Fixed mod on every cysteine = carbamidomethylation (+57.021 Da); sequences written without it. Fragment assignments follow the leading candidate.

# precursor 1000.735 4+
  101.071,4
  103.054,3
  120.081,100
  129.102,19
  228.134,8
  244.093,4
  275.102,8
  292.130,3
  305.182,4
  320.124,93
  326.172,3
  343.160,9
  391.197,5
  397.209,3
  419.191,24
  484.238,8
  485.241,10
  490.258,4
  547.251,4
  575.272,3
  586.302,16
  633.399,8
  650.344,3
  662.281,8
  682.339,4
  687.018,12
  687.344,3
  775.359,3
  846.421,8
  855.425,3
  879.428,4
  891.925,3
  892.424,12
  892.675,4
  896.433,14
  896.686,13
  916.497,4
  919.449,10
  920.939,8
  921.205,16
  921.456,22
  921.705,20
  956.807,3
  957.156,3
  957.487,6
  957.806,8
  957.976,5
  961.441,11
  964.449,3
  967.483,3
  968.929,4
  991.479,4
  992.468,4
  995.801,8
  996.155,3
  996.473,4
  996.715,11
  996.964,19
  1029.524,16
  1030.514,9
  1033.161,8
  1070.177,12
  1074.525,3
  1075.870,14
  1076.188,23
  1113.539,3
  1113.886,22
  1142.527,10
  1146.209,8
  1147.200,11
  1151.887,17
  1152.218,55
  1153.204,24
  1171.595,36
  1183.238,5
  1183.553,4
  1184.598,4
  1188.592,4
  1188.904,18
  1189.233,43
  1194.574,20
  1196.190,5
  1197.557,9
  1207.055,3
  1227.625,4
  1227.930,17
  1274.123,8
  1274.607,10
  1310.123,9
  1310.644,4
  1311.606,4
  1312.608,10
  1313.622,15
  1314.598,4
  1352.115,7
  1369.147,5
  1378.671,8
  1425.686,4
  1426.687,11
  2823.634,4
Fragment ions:
305.18  y3 +TGK
490.26  y5 +GQ
846.42  y8 +ENL
961.44  y9 +D
1074.53  y10 +I
1171.60  y11 +P
586.30  y11^2+
650.34  y12^2+ +K
1029.52  y19^2+
1274.12  y24^2+
956.81  y27^3+ +IHA
1033.16  y29^3+ +ND
1075.87  y30^3+ +Q
1113.54  y31^3+ +I
1151.89  y32^3+ +D
1194.57  y33^3+ +Q
1227.63  y34^3+ +V
320.12  b3 +DGF
419.19  b4 +V
547.25  b5 +Q
662.28  b6 +D
775.36  b7 +I
129.10  y1-H2O
1369.15  y26-H2O^2+
292.13  a3
391.20  a4
996.47  p-NH3^4+
326.17  internal-PID
343.16  internal-VQD
682.34  internal-PIDENL
101.07  immonium Q
120.08  immonium F
996.72  p-NH3^4+ iso1
996.96  p-NH3^4+ iso2
1152.22  y32^3+ iso1
Matches: {"DGFVQDIQNDIHASSSLN(deam)GRSTEEVKPIDENLGQTGK": "90%"}
Elemental formula: C167H267N49O65
Explained intensity: 49%
Bond coverage: 16 of 36
Order not fixed by the main ion series: D1-F3, N9-D10, I11-A13, S14-N18, G19-V25, E30-L32, G33-Q34, T35-K37

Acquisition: The biological material was derived from Homo sapiens. Sample details: method: Q Exactive, LC-MS/MS. The digesting enzyme was trypsin. Note that fragmentation was by HCD.